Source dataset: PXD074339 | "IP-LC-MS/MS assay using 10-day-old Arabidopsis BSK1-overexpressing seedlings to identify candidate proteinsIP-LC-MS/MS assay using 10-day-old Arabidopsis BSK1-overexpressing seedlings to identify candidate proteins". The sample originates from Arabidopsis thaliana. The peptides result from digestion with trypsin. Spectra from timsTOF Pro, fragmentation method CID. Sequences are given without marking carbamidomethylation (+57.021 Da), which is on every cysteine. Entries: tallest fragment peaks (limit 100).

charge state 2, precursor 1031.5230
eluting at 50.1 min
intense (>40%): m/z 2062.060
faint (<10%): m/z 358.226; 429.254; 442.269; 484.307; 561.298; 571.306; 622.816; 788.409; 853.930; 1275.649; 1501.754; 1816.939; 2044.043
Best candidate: LMIAMLN(+0.98)GDERFVEPTPK (25%); else LMIAMLNGDERFVEPTPK selected as M+1 (15%)
Peak labels (best match):
  442.269 y4
  571.306 y5
  429.254 b4
  788.409 b7